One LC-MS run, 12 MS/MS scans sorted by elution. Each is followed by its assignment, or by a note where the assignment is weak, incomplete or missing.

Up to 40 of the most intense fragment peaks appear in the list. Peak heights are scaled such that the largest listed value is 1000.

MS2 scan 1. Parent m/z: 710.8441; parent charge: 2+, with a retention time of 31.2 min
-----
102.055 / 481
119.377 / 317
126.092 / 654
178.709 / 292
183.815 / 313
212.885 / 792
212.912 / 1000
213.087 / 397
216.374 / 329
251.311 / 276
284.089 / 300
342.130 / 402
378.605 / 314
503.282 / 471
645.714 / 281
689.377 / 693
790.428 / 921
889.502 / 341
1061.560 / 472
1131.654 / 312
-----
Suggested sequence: ETEGDVTSVK(+42.01)DAK - possible / ETEGDVTSVKDAK(+42.01) - unlikely
Annotation (best match):
503.282: y4
689.377: y6
790.428: y7
889.502: y8
1061.560: y10
213.087: b2-H2O
342.130: b3-H2O
102.055: a1
126.092: imm K(ac)-NH3

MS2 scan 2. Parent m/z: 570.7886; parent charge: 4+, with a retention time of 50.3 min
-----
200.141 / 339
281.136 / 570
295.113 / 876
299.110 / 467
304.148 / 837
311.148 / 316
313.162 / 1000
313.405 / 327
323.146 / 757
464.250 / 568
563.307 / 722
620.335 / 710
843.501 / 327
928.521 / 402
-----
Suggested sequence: REDDKLVVEC(+57.02)VM(+15.99)K(+42.01)GVTSTR - possible
Annotation:
464.250: y4
563.307: y5
620.335: y6
313.162: y8^3+

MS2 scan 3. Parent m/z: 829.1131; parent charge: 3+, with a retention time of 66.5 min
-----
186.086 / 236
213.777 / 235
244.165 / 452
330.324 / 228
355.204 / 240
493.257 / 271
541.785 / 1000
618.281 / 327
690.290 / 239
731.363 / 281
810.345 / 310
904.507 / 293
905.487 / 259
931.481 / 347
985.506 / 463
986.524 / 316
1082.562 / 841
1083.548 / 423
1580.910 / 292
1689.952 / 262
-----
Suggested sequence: GQAGGK(+42.01)LHIIEVGTPPTGNQPFPK - possible
Annotation:
244.165: y2
985.506: y9
493.257: y9^2+
1082.562: y10
541.785: y10^2+
186.086: b2
904.507: b9

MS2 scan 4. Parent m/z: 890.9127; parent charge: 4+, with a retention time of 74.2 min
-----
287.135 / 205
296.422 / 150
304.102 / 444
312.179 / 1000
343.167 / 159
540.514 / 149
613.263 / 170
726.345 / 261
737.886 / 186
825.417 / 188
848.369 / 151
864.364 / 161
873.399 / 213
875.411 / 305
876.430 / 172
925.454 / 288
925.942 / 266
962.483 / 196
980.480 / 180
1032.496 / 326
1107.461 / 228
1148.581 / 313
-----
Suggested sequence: TGGAYGEDLGADYNLSQVC(+57.02)DGK(+42.01)VSVHVIEGDHR - probable
Precursor mass error: -1.6 ppm | Share of listed intensity explained: 65% | Order taken from the database: T1-A4, Y5-L9, G10-D12, Y13-L15, S16-V18, C19-D20, G21-V23, S24-V25, E29-D31, H32-R33
Annotation:
312.179: y2
613.263: y5
726.345: y6
825.417: y7
962.483: y8
1148.581: y10
737.886: y13^2+
875.411: y15^2+
1032.496: y18^2+
287.135: b4
864.364: b9
1107.461: b12
980.480: y17-NH3^2+

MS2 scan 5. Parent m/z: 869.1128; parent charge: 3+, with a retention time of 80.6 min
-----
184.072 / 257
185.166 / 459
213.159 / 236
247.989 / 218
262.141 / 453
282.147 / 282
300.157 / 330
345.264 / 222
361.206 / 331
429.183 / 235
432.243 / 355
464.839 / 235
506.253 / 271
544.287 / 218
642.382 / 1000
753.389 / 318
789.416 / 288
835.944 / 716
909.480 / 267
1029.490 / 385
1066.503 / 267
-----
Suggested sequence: VLM(+15.99)EK(+42.01)EFPGFLENQKDPLAVDK - probable
Precursor mass error: +0.8 ppm | Share of listed intensity explained: 60% | Order taken from the database: V1-L2, M3-E6, P8-D16, P17-L18, D21-K22
Annotation:
262.141: y2
361.206: y3
432.243: y4
642.382: y6
835.944: y15^2+
909.480: y16^2+
213.159: b2
185.166: a2
282.147: int EK(+42.01)-H2O
300.157: int EK(+42.01)

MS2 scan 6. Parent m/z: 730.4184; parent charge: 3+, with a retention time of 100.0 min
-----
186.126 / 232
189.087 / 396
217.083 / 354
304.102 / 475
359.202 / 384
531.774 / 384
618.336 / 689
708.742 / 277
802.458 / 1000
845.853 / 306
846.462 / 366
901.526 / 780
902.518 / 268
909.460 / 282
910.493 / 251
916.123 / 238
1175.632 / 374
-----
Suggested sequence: SELTGKFEK(+42.01)LIVALMKPSR - probable / SELTGK(+42.01)FEKLIVALMKPSR - unlikely
Precursor mass error: +2.0 ppm | Share of listed intensity explained: 62% | Order taken from the database: S1-E2, L3-K9, A13-L14, M15-K16, P17-R19
Annotation (best match):
359.202: y3
618.336: y5
802.458: y7
901.526: y8
217.083: b2
531.774: b9^2+
1175.632: b10
189.087: a2

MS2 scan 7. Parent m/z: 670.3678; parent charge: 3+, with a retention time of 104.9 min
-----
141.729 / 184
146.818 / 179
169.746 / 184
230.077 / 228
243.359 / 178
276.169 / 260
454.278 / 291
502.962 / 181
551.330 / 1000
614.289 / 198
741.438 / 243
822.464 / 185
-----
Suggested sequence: ISRPPTSVGHYKM(+15.99)VKHR - possible
Annotation:
454.278: b4
551.330: b5
276.169: b5^2+

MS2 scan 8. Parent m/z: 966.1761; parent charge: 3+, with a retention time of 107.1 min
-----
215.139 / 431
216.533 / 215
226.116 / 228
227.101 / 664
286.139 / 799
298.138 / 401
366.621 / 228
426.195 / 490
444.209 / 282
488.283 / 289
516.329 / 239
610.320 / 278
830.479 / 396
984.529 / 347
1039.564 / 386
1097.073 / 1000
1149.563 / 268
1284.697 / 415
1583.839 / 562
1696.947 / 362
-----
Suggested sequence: GVEITGFPEAQALGLEVFHAGTALK(+42.01)NGK - probable
Precursor mass error: -2.3 ppm | Share of listed intensity explained: 78% | Order taken from the database: G1-E3, I4-F7, P8-A12, G14-E16, V17-A20, G21-L24, K25-K28
Annotation:
488.283: y4
830.479: y8
1284.697: y12
1583.839: y15
1696.947: y16
1097.073: y21^2+
286.139: b3
1039.564: y20-H2O^2+
215.139: int IT
227.101: int PE
298.138: int PEA
426.195: int PEAQ
610.320: int PEAQAL

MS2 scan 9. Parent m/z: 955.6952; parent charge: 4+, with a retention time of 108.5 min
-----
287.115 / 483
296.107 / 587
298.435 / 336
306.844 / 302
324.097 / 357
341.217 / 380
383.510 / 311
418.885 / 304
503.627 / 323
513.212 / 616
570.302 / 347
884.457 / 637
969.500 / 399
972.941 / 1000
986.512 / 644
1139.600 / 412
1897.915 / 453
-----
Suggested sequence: FPLFMAVYK(+42.01)VC(+57.02)YEGQPVGEFIHC(+57.02)LQNHPEHM - possible
Annotation:
287.115: y2
513.212: y4
972.941: y16^2+
969.500: b8
1139.600: b9
570.302: b9^2+

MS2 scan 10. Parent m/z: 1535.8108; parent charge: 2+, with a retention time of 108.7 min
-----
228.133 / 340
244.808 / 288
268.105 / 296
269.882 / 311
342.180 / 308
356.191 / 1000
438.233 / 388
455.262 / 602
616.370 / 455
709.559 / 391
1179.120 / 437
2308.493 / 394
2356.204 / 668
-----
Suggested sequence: LNQVIFPVSYNDK(+42.01)FYKDVLEVGELAK - unlikely / LNQVIFPVSYNDKFYK(+42.01)DVLEVGELAK - unlikely
Annotation (best match):
616.370: y6
2356.204: y20
228.133: b2
356.191: b3
455.262: b4
438.233: b4-NH3

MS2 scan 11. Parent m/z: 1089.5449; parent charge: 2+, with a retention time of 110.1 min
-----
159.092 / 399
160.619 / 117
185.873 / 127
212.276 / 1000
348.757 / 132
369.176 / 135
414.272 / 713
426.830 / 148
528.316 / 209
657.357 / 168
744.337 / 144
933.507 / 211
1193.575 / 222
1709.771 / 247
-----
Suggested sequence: GIIWGEDTLMEYLENPK(+42.01)K - probable
Precursor mass error: +1.7 ppm | Share of listed intensity explained: 43% | Order taken from the database: G1-E11, Y12-L13, P16-K18
Annotation:
414.272: y3
528.316: y4
657.357: y5
933.507: y7
159.092: imm W

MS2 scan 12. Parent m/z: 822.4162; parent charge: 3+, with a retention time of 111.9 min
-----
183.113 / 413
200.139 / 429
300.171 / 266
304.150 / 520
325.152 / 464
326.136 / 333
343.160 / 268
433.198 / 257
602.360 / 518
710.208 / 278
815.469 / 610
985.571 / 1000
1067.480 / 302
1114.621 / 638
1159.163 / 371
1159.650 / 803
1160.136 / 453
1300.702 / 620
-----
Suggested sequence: YM(+15.99)NSGPVVAMVWEGLNVVK(+42.01)TGR - unlikely / YMNSGPVVAM(+15.99)VWEGLNVVK(+42.01)TGR - unlikely
Annotation (best match):
602.360: y5
815.469: y7
985.571: y9
1114.621: y10
1300.702: y11

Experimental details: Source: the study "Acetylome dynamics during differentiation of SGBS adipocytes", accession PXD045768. Sample: Homo sapiens. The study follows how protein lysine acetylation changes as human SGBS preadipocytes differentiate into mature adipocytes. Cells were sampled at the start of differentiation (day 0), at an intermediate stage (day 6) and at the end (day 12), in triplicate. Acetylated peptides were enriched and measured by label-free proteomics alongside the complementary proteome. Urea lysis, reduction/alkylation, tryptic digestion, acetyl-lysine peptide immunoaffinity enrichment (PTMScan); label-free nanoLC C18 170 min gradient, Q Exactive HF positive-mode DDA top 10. Sample conditions: strain: SGBS; material: differentiating adipocytes (cells); treatment: adipogenic differentiation; extract: acetyl-lysine immunoaffinity enriched peptides. Protease used: trypsin. Run on Q Exactive HF.